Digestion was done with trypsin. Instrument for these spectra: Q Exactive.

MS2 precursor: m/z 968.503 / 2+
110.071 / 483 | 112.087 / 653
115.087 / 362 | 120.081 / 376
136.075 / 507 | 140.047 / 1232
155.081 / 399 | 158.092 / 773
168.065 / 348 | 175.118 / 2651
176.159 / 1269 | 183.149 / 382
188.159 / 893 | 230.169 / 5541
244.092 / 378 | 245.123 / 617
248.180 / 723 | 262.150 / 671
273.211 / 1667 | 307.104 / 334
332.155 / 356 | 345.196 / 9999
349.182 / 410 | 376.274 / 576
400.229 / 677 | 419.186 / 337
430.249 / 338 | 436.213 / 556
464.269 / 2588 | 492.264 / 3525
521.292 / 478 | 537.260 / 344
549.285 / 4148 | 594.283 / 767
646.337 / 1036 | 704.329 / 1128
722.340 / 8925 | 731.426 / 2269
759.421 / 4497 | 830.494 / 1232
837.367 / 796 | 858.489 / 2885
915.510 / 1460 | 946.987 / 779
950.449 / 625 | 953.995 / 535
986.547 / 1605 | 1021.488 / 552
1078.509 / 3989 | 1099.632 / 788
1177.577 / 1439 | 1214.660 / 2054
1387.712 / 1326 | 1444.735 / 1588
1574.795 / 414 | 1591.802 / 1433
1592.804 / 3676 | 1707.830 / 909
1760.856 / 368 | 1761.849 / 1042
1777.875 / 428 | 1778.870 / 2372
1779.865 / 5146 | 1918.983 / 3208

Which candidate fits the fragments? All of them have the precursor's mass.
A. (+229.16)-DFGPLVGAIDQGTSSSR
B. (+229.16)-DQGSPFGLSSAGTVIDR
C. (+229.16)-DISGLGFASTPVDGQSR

Answer: A, (+229.16)-DFGPLVGAIDQGTSSSR.

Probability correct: 99%
Fragment assignments: 112.09 [imm R-NH3], 120.08 [imm F], 155.08 [int GP], 158.09 [y1-NH3], 175.12 [y1], 230.17 [cleaved tag], 244.09 [int DQ], 245.12 [y2-NH3], 262.15 [y2], 332.16 [y3-NH3], 345.20 [b1], 349.18 [y3], 419.19 [y8^2], 436.21 [y4], 464.27 [a2], 492.26 [b2], 521.29 [a3], 537.26 [y5], 549.29 [b3], 594.28 [y6], 646.34 [b4], 704.33 [y7-H2O], 722.34 [y7], 731.43 [a5], 759.42 [b5], 830.49 [a6], 837.37 [y8], 858.49 [b6], 915.51 [b7], 950.45 [y9], 986.55 [b8], 1021.49 [y10], 1078.51 [y11], 1099.63 [b9], 1177.58 [y12], 1214.66 [b10], 1387.71 [y14], 1444.74 [y15], 1591.80 [y16]